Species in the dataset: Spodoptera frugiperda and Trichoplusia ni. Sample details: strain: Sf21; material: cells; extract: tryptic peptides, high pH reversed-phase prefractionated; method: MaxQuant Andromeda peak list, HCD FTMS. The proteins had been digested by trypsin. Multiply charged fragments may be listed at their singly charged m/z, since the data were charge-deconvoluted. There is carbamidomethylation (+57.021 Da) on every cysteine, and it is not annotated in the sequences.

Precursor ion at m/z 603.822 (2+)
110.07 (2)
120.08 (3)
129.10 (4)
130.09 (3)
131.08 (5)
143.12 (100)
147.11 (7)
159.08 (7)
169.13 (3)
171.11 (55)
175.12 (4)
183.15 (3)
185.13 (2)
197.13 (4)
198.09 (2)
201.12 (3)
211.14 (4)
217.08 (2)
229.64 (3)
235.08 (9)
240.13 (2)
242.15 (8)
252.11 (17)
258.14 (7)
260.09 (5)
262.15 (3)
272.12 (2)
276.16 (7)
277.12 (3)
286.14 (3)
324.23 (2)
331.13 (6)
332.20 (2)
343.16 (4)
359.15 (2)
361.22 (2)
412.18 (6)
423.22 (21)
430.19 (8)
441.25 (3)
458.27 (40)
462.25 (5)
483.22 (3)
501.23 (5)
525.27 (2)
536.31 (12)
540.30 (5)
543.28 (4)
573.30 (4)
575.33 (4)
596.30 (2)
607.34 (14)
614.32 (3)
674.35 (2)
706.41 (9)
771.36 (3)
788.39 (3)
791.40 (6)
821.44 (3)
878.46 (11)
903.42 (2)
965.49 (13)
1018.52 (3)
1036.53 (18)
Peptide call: AVASGDVALFEK
Estimated confidence: near certain, 99%
Competing matches: none
Mods: none
Chemical formula: C54H87N13O18
Bonds covered: 10 of 11
Order not fixed by the main ion series: A1-V2
Explained peaks: 143.12 -> a2 | 171.11 -> b2 | 423.22 -> y3 | 1036.53 -> y10 | 607.34 -> y5 | 965.49 -> y9 | 536.31 -> y4 | 878.46 -> y8 | 706.41 -> y6 | 242.15 -> b3 | 159.08 -> int. AS | 276.16 -> y2 | 258.14 -> y2-H2O | 147.11 -> y1 | 331.13 -> int. ASGD | 260.09 -> int. SGD | 131.08 -> int. AS-CO | 501.23 -> b6 | 343.16 -> int. GDVA | 129.10 -> y1-H2O | 286.14 -> int. DVA | 821.44 -> y7 | 1018.52 -> y10-H2O | 120.08 -> imm F | 277.12 -> int. FE | 483.22 -> b6-H2O | 130.09 -> y1-NH3 | 272.12 -> int. GDV | 332.20 -> int. ALF | 359.15 -> int. SGDV | 185.13 -> int. AL